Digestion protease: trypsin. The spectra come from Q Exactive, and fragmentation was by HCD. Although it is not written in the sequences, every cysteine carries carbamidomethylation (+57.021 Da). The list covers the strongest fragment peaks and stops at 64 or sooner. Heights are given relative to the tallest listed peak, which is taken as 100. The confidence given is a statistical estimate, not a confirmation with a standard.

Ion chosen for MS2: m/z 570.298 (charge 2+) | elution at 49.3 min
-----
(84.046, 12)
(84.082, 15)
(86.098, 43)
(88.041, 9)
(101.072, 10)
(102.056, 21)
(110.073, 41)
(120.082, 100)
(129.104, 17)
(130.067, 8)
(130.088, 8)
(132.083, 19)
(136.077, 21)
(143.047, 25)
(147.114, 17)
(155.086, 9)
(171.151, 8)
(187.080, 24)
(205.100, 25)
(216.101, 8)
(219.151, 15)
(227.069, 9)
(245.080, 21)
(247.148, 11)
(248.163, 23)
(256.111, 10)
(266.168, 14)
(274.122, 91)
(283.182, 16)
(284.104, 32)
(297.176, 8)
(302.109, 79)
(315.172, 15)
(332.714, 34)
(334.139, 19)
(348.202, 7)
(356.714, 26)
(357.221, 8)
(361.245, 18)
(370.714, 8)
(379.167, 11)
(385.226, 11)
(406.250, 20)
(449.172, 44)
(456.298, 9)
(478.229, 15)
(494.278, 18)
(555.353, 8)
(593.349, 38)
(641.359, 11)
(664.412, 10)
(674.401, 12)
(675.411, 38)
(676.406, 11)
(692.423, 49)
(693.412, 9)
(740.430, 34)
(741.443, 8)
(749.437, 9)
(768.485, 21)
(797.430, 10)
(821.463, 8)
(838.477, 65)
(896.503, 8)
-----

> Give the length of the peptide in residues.
Peptide length = 9 residues.

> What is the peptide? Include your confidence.
DWYSQVITK - 99%

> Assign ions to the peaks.
84.046: imm(Q-NH3)
84.082: imm(K-NH3)
86.098: imm(L/I)
88.041: a1
101.072: imm(Q)
129.104: y1-H2O
130.088: y1-NH3
136.077: imm(Y)
147.114: y1
248.163: y2
274.122: a2
284.104: b2-H2O
315.172: int(SQV)
361.245: y3
379.167: int(YSQ)
675.411: y6
838.477: y7

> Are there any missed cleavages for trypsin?
Missed sites: 0.

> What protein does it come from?
Bifunctional glutamate/proline--tRNA ligase (EPRS1, P07814), residues 1026 to 1034.

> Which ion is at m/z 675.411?
m/z 675.411 is y6: the last 6 residues (SQVITK), charge 1+.

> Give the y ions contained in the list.
y1, y2, y3, y6 and y7.